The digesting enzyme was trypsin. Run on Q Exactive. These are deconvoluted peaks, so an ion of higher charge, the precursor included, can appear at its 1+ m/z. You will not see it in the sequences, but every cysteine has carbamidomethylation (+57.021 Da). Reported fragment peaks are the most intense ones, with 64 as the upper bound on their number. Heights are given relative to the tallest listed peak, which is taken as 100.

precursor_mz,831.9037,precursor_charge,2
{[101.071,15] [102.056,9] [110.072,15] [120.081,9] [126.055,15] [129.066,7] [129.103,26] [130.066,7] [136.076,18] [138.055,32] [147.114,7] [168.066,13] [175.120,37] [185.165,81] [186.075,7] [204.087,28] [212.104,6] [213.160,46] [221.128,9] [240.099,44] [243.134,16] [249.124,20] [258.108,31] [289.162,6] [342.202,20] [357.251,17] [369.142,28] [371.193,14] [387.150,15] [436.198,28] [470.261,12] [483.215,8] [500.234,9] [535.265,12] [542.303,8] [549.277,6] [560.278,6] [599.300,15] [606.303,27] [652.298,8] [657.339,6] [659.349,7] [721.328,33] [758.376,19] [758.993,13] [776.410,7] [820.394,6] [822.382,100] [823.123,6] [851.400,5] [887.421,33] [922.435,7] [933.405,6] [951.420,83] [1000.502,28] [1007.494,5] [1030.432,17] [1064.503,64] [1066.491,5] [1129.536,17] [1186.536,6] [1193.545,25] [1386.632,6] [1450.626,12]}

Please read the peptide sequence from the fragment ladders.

Neutral precursor mass: 1661.793 Da, from m/z 831.9037 at charge 2+.

y series, C-terminal end first, starting from the mass of water plus a proton (19.018):
y1 175.120: +156.102 = R
y2 289.162: +114.042 = N
y3 436.198: +147.036 = M(+15.99)
y4 535.265: +99.067 = V
y5 606.303: +71.038 = A
y6 721.328: +115.025 = D
y7 822.382: +101.054 = T
y8 951.420: +129.038 = E
y9 1064.503: +113.083 = L/I
y10 1193.545: +129.042 = E
End of the y ladder to MH+: 469.26 = unidentified residues

b fragments, read from the N-terminus, starting with one proton (1.007):
b2 213.160: +212.153 = a gap (could be L/I + V, in either order)
b3 342.202: +129.042 = E
b4 470.261: +128.059 = Q
b5 599.300: +129.039 = E

Combined: <gap 212.153>EQELETDAVM[Oxidation]NR. These steps give only the mass of each gap. Leu and Ile weigh the same, so both are written L.

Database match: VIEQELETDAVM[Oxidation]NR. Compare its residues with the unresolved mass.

212.153 = VI (calculated 212.152)
Calculated mass 1661.793 Da; observed 1661.793 Da.

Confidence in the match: 99%
Peak assignments: 175.120 is y1 | 289.162 is y2 | 436.198 is y3 | 535.265 is y4 | 606.303 is y5 | 721.328 is y6 | 822.382 is y7 | 951.420 is y8 | 1064.503 is y9 | 1193.545 is y10 | 213.160 is b2 | 342.202 is b3 | 470.261 is b4 | 599.300 is b5 | 542.303 is y5-CH4SO | 758.376 is y7-CH4SO | 887.421 is y8-CH4SO | 933.405 is y8-H2O | 1000.502 is y9-CH4SO | 652.298 is y11-H2O++ | 185.165 is a2 | 240.099 is int(EQ-H2O) | 243.134 is int(IE) | 258.108 is int(EQ) | 369.142 is int(EQE-H2O) | 371.193 is int(IEQ) | 387.150 is int(EQE) | 500.234 is int(IEQE) | 101.071 is immonium Q | 102.056 is immonium E